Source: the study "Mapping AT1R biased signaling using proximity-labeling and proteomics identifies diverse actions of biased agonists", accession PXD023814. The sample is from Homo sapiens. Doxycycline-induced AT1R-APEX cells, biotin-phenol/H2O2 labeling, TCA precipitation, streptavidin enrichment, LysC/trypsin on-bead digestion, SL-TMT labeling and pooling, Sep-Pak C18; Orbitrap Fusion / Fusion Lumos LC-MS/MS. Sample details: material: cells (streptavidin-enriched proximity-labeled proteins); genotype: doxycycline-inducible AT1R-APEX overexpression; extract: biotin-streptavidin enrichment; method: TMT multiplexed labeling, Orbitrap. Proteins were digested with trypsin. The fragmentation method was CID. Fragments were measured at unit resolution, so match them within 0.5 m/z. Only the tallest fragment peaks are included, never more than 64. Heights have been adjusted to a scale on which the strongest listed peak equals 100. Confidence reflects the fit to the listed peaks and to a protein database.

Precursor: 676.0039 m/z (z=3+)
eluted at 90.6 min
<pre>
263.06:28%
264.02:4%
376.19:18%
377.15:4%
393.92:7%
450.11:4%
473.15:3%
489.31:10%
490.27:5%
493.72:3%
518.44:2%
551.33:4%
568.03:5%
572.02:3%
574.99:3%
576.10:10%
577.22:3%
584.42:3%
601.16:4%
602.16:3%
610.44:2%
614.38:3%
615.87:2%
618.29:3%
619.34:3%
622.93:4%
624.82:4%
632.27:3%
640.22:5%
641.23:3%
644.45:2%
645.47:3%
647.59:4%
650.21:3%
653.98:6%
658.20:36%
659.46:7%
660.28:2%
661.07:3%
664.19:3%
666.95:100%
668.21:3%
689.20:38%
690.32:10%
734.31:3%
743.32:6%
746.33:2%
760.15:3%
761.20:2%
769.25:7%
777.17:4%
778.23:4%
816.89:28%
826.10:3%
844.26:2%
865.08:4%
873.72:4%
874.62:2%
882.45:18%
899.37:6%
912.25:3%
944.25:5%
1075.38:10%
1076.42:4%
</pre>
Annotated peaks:
263.06  y2
912.25  y7
576.10  b3
689.20  b4
899.37  b6
816.89  b12 2+
882.45  b13 2+
577.22  b3 iso1
690.32  b4 iso1
Proposed peptides:
1) (+229.16)-C(+57.02)SVLPLSQNQEFMPF | 90%
PTMs: a TMT 6/10/11-plex tag on the N-terminus and carbamidomethylation on C1 | Chemical formula: C88[13C]4H141N20[15N]O26S2 | Mass error: -0.2 ppm | Share of listed intensity explained: 29% | Backbone bonds with an ion: 6 of 14 | Precursor neutral mass: 2024.990 Da